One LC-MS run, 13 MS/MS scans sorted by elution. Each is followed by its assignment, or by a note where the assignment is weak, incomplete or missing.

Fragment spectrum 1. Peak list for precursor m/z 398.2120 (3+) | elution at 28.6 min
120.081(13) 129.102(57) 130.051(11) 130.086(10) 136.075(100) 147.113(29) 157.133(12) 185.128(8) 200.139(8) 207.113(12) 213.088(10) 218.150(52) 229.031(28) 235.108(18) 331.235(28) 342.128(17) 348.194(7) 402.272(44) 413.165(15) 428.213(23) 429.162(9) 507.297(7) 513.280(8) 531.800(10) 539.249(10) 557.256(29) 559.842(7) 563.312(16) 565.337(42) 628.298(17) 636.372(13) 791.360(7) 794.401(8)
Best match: KSPDEAYAIAK
Match confidence: 99%
Explained intensity: 84% | Residues whose order the peaks leave open: K1-D4
Annotation:
129.102	y1-H2O+
130.086	y1-NH3+
136.075	Imm-Y
147.113	y1+
157.133	internal AI-CO
185.128	internal AI
200.139	y2-H2O+
207.113	internal AY-CO
213.088	internal PD
218.150	y2+
235.108	internal AY
331.235	y3+
342.128	internal PDE
348.194	internal YAI
402.272	y4+
413.165	internal PDEA
428.213	b4+
429.162	internal SPDE
539.249	b5-H2O+
557.256	b5+
565.337	y5+
628.298	b6+
636.372	y6+
791.360	b7+

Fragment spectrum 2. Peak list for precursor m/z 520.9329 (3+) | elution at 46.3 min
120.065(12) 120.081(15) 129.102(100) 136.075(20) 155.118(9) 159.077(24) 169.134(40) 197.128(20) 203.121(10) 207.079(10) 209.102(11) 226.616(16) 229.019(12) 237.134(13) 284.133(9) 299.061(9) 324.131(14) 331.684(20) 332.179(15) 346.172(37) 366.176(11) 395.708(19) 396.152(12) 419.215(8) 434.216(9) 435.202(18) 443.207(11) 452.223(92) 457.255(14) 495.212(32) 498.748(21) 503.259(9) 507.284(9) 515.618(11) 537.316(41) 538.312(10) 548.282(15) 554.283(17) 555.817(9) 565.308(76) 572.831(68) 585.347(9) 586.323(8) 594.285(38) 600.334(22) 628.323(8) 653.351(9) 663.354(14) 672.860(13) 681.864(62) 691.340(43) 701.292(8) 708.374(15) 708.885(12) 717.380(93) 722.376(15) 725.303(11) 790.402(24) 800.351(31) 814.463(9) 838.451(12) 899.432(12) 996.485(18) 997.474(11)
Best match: KDAHIPVVEEHVMG
Match confidence: 99%
Explained intensity: 35% | Residues whose order the peaks leave open: K1-H4, M13-G14
Annotation:
207.079	y2+
226.616	b4++
324.131	internal DAH
331.684	b6++
366.176	internal EHV
396.152	internal EEH
434.216	b4-H2O+
435.202	b4-NH3+
443.207	y4+
452.223	b4+
498.748	y9++
537.316	a5+
548.282	b5-NH3+
554.283	internal PVVEE
565.308	b5+
628.323	b11++
691.340	internal PVVEEH
701.292	y6+
800.351	y7+
899.432	y8+
996.485	y9+

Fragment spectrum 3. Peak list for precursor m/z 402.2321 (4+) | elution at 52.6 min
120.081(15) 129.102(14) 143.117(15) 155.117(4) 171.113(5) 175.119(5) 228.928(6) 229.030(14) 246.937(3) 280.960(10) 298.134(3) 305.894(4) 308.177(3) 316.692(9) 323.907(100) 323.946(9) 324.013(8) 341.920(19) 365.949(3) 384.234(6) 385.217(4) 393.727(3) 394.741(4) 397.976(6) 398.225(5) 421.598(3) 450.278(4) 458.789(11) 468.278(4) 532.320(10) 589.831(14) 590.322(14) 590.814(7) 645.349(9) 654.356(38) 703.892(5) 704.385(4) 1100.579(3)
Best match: KAVEDFLRSIGRSK
Match confidence: 90%
Explained intensity: 33% | Residues whose order the peaks leave open: K1-A2, L7-K14
Annotation:
120.081	Imm-F
129.102	y1-H2O+
393.727	y7-NH3++
397.976	parent-NH3++++
398.225	parent-NH3++++ M+1
450.278	y8-NH3++
458.789	y8++
532.320	y9++
589.831	y10++
645.349	y11-H2O++
654.356	y11++
703.892	y12++

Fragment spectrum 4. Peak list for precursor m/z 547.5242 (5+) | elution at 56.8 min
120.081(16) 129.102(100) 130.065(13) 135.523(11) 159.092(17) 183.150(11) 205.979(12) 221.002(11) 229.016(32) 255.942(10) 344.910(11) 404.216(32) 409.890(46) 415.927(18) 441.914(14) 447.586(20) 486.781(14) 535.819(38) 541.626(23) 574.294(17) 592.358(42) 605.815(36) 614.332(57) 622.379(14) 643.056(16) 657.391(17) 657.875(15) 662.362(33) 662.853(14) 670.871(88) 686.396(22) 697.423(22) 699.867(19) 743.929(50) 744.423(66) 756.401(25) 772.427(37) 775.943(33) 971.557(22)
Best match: KVRTASGQRQDLPILVAKDNVVRVA
Match confidence: 90%
Explained intensity: 45% | Residues whose order the peaks leave open: K1-D11, P13-I14, A17-K18, N20-A25
Annotation:
409.890	b11+++
447.586	b12+++
535.819	y10++
592.358	y11++
605.815	b11-NH3++
614.332	b11++
657.391	y6+
662.362	b12-NH3++
670.871	b12++
697.423	y13++
772.427	y7+
775.943	b14++
971.557	y9+

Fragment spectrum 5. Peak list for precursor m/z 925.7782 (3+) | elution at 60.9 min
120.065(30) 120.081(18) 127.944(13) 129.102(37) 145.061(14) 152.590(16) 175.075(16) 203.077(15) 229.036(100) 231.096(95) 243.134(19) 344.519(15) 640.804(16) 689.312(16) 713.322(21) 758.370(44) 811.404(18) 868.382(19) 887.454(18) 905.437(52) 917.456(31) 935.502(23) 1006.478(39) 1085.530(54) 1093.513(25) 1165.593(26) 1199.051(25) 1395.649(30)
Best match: KSENGLEFTSSGSANTETTKVTGSLET
Match confidence: 90%
Explained intensity: 54% | Residues whose order the peaks leave open: K1-E7, S11-A14, N15-T16, E17-T18, T19-E26
Annotation:
120.065	y1+
120.081	Imm-F
145.061	internal SG
231.096	y2-H2O+
243.134	internal LE
689.312	b14-H2O++
758.370	b7+
905.437	b8+
935.502	y9+
1006.478	b9+
1093.513	b10+
1165.593	y11+
1199.051	b24-NH3++
1395.649	b14+

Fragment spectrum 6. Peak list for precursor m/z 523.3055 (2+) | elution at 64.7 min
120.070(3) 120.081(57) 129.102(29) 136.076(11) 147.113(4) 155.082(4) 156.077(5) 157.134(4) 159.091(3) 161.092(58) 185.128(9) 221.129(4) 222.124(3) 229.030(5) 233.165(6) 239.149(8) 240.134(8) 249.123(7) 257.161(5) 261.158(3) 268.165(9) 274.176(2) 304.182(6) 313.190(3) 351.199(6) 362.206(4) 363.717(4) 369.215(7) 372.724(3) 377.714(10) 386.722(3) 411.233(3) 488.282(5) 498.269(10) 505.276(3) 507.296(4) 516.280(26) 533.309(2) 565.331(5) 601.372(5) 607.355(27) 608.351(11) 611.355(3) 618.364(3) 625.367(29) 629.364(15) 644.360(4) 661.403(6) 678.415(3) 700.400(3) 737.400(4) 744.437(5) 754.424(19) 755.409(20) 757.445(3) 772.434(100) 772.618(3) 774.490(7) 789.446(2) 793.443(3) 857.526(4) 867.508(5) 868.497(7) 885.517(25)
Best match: KQPGITFIAA
Match confidence: 99%
Explained intensity: 76% | Residues whose order the peaks leave open: K1-Q2, P3-G4, I5-T6
Annotation:
120.081	Imm-F
155.082	internal PG
157.134	internal IA-CO
161.092	y2+
185.128	internal IA
221.129	internal TF-CO
233.165	internal FI-CO
239.149	b2-H2O+
240.134	b2-NH3+
249.123	internal TF
257.161	b2+
261.158	internal FI
268.165	internal PGI
274.176	y3+
304.182	b6-H2O++
313.190	b6++
362.206	internal ITF
369.215	internal PGIT
377.714	b7-H2O++
386.722	b7++
411.233	b4+
507.296	b5-NH3+
516.280	internal PGITF
607.355	b6-H2O+
625.367	b6+
629.364	internal PGITFI
744.437	a7+
754.424	b7-H2O+
755.409	b7-NH3+
772.434	b7+
789.446	y8+
857.526	a8+
867.508	b8-H2O+
868.497	b8-NH3+
885.517	b8+

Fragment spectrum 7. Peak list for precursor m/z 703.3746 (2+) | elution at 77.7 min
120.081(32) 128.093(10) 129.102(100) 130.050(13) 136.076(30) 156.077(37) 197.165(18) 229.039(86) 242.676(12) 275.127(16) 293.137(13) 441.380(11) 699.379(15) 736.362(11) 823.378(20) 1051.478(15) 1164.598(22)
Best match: KLLDIAC(cam)WIHH
Match confidence: 90%
Explained intensity: 22% | Residues whose order the peaks leave open: K1-L3, D4-I5, A6-I9
Annotation:
156.077	y1+
275.127	y2-H2O+
293.137	y2+
823.378	y6+
1051.478	y8+

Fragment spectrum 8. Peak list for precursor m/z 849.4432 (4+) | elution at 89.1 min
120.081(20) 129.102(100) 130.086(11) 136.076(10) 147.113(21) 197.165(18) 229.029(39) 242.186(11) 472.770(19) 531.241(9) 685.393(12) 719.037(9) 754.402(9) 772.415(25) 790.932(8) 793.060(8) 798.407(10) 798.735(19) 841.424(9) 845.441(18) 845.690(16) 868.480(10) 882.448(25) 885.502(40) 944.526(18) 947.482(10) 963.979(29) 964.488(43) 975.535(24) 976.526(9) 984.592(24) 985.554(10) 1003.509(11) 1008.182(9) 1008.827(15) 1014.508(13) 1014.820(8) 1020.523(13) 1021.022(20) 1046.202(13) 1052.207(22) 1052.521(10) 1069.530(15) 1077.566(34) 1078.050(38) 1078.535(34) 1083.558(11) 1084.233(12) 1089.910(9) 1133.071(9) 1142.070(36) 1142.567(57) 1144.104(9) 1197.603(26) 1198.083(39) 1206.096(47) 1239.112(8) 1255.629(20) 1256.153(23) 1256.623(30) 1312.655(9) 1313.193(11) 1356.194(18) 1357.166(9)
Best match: KILSNESLVQENLYFQRC(cam)LDWNRDILK
Match confidence: 99%
Explained intensity: 54% | Residues whose order the peaks leave open: K1-I2, L3-E6, F15-D20, W21-D24
Annotation:
120.081	Imm-F
129.102	y1-H2O+
130.086	y1-NH3+
136.076	Imm-Y
147.113	y1+
242.186	b2+
472.770	y7++
685.393	b6+
754.402	b7-H2O+
772.415	b7+
868.480	b8-NH3+
882.448	y13++
885.502	b8+
944.526	y7+
963.979	y14++
964.488	y14++ M+1
1008.182	b24+++
1020.523	y15++
1021.022	y15++ M+1
1077.566	y16++
1083.558	b26+++
1133.071	y17-H2O++
1142.070	y17++
1142.567	y17++ M+1
1197.603	y18-NH3++
1206.096	y18++
1255.629	y19++

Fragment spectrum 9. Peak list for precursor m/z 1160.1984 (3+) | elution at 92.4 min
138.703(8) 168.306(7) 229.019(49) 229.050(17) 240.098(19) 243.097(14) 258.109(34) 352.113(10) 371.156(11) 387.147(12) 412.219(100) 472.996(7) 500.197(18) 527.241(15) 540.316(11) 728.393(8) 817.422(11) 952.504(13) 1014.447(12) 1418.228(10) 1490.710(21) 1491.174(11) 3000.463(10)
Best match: (ac)-AEQEPTAEQLAQIAAENEEDEHSVNYKPPAQ
Match confidence: 60%
Annotation:
240.098	internal EQ-H2O
243.097	b2+
258.109	internal EQ
371.156	b3+
387.147	internal EQE
412.219	y4+
500.197	b4+
527.241	internal PTAEQ
540.316	y5+
817.422	y7+
1014.447	y18++

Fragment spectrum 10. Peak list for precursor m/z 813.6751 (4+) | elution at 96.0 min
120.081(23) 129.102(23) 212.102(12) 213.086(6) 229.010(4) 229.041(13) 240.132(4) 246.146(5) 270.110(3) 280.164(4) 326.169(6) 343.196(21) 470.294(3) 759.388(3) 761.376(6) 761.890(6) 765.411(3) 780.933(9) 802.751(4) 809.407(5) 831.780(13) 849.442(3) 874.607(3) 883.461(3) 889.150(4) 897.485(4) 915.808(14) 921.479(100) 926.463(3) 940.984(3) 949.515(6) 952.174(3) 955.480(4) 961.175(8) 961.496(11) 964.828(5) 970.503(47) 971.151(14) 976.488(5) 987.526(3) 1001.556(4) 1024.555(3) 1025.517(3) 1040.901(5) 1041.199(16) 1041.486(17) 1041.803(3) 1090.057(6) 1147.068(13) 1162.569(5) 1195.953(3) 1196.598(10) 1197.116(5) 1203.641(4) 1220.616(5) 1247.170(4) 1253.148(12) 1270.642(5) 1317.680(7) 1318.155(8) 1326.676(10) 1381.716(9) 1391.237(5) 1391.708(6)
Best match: KELVNNLAEIYGRIEREHQISPGDFPNL
Match confidence: 90%
Explained intensity: 46% | Residues whose order the peaks leave open: K1-L3, N5-I20, P22-D24, N27-L28
Annotation:
120.081	Imm-F
212.102	internal PN
240.132	b2-H2O+
246.146	y2+
270.110	internal PGD
326.169	y3-NH3+
343.196	y3+
470.294	b4+
809.407	parent-NH3++++
831.780	b21+++
921.479	b24+++
961.175	y25+++
970.503	b25+++
1203.641	b20++
1247.170	b21++
1381.716	b24++
1391.708	y24++

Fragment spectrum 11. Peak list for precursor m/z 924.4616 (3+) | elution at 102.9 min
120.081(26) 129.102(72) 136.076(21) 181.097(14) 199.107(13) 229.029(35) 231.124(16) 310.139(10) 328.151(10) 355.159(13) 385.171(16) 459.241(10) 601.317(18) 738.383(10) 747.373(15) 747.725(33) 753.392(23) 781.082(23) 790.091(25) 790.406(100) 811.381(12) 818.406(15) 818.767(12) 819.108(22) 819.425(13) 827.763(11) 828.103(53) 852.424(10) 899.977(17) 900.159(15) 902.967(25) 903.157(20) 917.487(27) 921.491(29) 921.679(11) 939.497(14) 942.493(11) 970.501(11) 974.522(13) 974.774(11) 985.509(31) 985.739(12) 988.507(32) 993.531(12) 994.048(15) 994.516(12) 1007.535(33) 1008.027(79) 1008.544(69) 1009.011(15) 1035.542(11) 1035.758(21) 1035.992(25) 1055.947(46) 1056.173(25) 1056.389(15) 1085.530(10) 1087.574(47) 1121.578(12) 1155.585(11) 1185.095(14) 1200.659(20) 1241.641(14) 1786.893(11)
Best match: KGDGPYSLVAVINSAQDAPSEAPTEVGV
Match confidence: 90%
Explained intensity: 23% | Residues whose order the peaks leave open: K1-L8, N13-A18, S20-A22, P23-T24, E25-V28
Annotation:
136.076	Imm-Y
459.241	b9++
601.317	y6+
790.406	a8+
818.406	b8+
917.487	b9+
942.493	b19++
970.501	b10-H2O+
988.507	b10+
1087.574	b11+
1185.095	b24++
1200.659	b12+
1786.893	b18+

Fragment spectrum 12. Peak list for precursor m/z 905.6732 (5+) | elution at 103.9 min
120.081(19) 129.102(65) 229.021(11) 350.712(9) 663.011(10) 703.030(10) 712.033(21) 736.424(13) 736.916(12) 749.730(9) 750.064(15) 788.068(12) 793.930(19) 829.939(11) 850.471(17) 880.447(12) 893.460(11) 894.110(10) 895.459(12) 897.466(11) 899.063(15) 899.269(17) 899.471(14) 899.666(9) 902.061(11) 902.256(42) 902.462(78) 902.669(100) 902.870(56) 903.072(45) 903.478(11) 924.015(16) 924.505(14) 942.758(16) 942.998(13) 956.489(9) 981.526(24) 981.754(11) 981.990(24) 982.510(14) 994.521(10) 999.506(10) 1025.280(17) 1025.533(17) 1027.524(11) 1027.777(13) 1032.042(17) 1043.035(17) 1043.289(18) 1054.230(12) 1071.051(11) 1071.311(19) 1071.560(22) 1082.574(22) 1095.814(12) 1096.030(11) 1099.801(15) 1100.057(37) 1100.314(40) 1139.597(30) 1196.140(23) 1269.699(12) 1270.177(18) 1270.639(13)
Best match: KDLAGC(cam)IHGLSNVKLNEHFLNTTDFLDTIKSNLDRALGRQ
Match confidence: 90%
Explained intensity: 46% | Residues whose order the peaks leave open: K1-H8, G9-H18, T28-D34, R35-Q40
Annotation:
120.081	Imm-F
350.712	y6++
663.011	b18+++
712.033	b19+++
736.424	y13++
749.730	b20+++
750.064	b20+++ M+1
793.930	y14++
850.471	y15++
893.460	b24+++
895.459	b8+
902.061	parent-H2O^5
902.256	parent-NH3^5
902.462	parent-NH3^5 M+1
902.669	parent-NH3^5 M+2
902.870	parent-NH3^5 M+3
924.015	y16++
981.526	y17++
1025.533	y9-NH3+
1032.042	y18++
1082.574	y19++
1139.597	y20++
1196.140	y21++

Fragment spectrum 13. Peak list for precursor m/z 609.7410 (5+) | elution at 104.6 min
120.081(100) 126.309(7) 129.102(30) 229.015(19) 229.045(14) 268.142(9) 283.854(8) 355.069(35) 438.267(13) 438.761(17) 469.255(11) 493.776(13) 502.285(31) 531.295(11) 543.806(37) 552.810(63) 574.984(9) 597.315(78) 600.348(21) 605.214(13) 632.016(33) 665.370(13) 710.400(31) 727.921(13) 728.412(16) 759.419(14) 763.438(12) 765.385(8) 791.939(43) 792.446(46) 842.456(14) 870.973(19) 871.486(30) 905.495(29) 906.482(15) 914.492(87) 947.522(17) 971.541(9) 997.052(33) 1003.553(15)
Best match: KSGRFVTVQTISGTGALRIGASFLQRFF
Match confidence: 90%
Explained intensity: 67% | Residues whose order the peaks leave open: K1-V8, L17-F23, R26-F28
Annotation:
120.081	Imm-F
438.267	b8++
469.255	y3+
493.776	b9-NH3++
502.285	b9++
543.806	b10-H2O++
552.810	b10++
597.315	y4+
600.348	b11-H2O++
710.400	y5+
727.921	y12++
759.419	b7-NH3+
763.438	y13++
791.939	y14++
792.446	y14++ M+1
842.456	y15++
870.973	y16++
905.495	y17-H2O++
914.492	y17++
1003.553	b9+

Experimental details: Biological source: Homo sapiens. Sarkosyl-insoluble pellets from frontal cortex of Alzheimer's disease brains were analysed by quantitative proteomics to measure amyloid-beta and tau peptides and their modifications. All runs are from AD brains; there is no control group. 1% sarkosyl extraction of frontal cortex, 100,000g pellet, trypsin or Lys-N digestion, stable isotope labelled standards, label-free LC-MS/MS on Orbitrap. The sample: material: frontal cortex; clinical group: Alzheimer's disease. Digestion: Lys-N. Instrument and fragmentation method: Orbitrap Eclipse, HCD.